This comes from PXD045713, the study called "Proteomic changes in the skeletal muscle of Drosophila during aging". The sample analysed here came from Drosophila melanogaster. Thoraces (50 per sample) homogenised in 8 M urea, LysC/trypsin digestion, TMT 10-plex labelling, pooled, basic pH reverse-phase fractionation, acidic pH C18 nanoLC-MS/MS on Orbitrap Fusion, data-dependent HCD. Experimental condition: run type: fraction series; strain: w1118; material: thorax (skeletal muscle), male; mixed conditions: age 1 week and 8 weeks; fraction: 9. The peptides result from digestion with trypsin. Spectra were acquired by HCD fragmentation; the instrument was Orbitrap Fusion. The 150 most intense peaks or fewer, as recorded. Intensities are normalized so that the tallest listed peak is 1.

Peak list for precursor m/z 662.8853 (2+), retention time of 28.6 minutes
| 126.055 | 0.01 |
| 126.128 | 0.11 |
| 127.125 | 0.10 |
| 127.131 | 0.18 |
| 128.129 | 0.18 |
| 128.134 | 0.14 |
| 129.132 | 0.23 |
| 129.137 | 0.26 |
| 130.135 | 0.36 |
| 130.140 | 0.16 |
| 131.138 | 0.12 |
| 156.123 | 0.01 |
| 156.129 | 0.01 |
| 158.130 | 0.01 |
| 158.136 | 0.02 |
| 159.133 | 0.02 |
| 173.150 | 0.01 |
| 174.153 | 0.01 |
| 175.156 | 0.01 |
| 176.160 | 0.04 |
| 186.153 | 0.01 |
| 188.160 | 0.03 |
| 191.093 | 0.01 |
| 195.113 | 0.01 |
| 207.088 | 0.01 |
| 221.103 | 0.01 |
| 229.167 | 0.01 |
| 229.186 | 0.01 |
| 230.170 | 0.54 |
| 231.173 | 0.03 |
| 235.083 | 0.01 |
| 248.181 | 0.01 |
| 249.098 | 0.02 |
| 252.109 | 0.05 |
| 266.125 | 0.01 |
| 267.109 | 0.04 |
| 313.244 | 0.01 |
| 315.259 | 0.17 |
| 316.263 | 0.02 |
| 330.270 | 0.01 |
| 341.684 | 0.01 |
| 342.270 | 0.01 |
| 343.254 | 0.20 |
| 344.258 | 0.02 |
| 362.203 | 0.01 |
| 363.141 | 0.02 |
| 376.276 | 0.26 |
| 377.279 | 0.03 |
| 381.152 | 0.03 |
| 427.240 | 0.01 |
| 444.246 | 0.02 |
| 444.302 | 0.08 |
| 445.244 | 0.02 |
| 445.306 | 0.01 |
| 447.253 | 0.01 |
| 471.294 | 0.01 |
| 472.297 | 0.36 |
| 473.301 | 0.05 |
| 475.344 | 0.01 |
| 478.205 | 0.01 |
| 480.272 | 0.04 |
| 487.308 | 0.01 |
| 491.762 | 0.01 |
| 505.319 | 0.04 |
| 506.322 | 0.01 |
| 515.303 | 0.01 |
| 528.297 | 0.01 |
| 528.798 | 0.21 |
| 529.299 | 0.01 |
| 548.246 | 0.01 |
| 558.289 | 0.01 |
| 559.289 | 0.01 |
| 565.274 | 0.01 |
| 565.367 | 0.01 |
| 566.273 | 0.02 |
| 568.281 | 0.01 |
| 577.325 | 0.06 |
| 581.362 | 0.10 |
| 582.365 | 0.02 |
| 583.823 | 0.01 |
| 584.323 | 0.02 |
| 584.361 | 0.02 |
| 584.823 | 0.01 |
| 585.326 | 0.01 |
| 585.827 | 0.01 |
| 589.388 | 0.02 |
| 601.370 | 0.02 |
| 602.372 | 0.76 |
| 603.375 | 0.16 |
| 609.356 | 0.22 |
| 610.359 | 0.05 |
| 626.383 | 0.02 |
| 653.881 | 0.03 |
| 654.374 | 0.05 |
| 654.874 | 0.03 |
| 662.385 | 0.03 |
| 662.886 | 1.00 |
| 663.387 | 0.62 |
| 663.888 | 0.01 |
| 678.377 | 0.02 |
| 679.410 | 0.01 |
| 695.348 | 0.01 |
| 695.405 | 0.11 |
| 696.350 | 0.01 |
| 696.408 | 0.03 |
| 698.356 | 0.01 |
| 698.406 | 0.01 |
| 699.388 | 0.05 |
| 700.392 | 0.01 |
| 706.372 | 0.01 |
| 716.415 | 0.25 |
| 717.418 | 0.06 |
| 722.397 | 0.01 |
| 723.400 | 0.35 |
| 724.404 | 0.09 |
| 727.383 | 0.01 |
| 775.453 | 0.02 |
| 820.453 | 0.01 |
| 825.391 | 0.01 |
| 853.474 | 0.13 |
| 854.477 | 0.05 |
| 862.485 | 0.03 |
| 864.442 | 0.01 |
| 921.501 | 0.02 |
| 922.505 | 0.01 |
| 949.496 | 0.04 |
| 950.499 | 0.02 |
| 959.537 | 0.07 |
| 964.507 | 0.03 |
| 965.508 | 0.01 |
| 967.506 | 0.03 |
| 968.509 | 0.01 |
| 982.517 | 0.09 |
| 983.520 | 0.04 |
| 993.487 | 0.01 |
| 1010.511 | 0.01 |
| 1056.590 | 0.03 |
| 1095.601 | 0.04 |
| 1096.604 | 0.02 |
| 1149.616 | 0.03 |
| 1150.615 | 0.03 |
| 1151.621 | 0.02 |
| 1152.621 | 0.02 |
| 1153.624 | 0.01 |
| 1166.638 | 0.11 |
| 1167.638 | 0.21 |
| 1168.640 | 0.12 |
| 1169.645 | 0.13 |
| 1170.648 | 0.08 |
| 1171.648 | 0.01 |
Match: [+229.1629]-IEHNPEK[+229.1629] (0.99)
Modifications: a TMT 6/10/11-plex tag on the N-terminus and a TMT 6/10/11-plex tag on K7
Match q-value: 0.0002
Neutral mass: 1323.756 Da
Annotated peaks: [(376.276, "y1"), (505.319, "y2"), (602.372, "y3"), (716.415, "y4"), (853.474, "y5"), (427.240, "y5²⁺"), (982.517, "y6"), (491.762, "y6²⁺"), (343.254, "b1"), (472.297, "b2"), (609.356, "b3"), (723.400, "b4"), (362.203, "b4²⁺"), (820.453, "b5"), (949.496, "b6"), (487.308, "y2-H2O"), (584.361, "y3-H2O"), (698.406, "y4-H2O"), (699.388, "y4-NH3"), (964.507, "y6-H2O"), (706.372, "b4-NH3"), (315.259, "a1"), (444.302, "a2"), (581.362, "a3"), (695.405, "a4"), (921.501, "a6"), (653.881, "parent-H2O²⁺"), (654.374, "parent-NH3²⁺"), (662.886, "parent²⁺"), (249.098, "int(EH-H2O)"), (252.109, "int(HN)"), (267.109, "int(EH)"), (363.141, "int(EHN-H2O)"), (381.152, "int(EHN)"), (478.205, "int(EHNP)"), (230.170, "tag ion"), (126.128, "tag reporter"), (127.125, "tag reporter"), (127.131, "tag reporter"), (128.129, "tag reporter"), (128.134, "tag reporter"), (129.132, "tag reporter"), (129.137, "tag reporter"), (130.135, "tag reporter"), (130.140, "tag reporter"), (131.138, "tag reporter"), (231.173, "tag ion isotope"), (316.263, "a1 isotope"), (344.258, "b1 isotope"), (377.279, "y1 isotope"), (445.306, "a2 isotope"), (473.301, "b2 isotope"), (506.322, "y2 isotope"), (582.365, "a3 isotope"), (603.375, "y3 isotope"), (610.359, "b3 isotope"), (654.874, "parent-NH3²⁺ isotope"), (663.387, "parent²⁺ isotope"), (663.888, "parent²⁺ 2nd isotope"), (696.408, "a4 isotope"), (700.392, "y4-NH3 isotope"), (717.418, "y4 isotope"), (724.404, "b4 isotope"), (854.477, "y5 isotope"), (922.505, "a6 isotope"), (950.499, "b6 isotope"), (965.508, "y6-H2O isotope"), (983.520, "y6 isotope")]